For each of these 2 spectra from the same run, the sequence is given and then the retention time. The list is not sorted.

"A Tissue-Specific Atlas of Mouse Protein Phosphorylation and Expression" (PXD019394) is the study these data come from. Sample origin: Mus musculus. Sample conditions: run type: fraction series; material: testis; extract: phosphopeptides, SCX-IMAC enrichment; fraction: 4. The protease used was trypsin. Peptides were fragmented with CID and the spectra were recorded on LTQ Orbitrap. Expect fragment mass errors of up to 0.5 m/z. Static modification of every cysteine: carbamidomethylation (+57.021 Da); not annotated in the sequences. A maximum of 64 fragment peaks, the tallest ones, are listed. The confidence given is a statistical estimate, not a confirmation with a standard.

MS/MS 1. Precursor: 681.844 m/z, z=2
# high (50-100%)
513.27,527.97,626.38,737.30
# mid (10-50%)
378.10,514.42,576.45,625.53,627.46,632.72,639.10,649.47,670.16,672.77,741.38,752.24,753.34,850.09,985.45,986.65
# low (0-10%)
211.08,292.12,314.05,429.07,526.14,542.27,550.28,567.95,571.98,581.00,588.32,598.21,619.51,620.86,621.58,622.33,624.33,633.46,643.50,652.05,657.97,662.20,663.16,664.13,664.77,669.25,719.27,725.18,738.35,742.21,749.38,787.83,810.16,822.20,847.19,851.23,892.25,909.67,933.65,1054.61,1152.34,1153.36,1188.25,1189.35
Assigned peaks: 513.27 y4, 626.38 y5, 741.38 y6, 985.45 y8, 625.53 y10++, 211.08 b2, 378.10 b3, 622.33 b5, 737.30 b6, 1054.61 y9-H3PO4, 527.97 y9-H3PO4++, 576.45 y10-H3PO4++, 719.27 b6-H2O, 752.24 b7-H3PO4, 632.72 precursor-H3PO4++, 672.77 precursor-H2O++, 514.42 y4 13C, 627.46 y5 13C, 738.35 b6 13C, 742.21 y6 13C, 753.34 b7-H3PO4 13C
Plausible peptides:
1. LPS[Phospho]PFDIPQIR (99%)
Eluted at 56.4 min

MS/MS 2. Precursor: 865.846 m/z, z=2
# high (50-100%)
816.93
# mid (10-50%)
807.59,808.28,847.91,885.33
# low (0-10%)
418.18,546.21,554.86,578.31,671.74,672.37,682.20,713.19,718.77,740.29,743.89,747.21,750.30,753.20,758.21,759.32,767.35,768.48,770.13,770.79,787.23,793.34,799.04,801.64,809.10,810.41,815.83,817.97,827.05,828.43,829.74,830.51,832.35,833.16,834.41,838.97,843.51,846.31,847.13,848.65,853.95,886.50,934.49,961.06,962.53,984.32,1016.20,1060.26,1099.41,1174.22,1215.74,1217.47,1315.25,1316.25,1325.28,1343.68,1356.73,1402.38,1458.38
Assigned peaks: 418.18 y3, 546.21 y4, 713.19 y5, 770.13 y6, 885.33 y7, 984.32 y8, 1099.41 y9, 1402.38 y12, 758.21 y13++, 747.21 b8, 846.31 b9, 672.37 y6-H3PO4, 753.20 y6-NH3, 787.23 y7-H3PO4, 1217.47 y11-H3PO4, 828.43 b9-H2O, 1458.38 b15-H3PO4, 816.93 precursor-H3PO4++
Plausible peptides:
1. AGSLSSEDVDGS[Phospho]QENR (99%)
Eluted at 30.1 min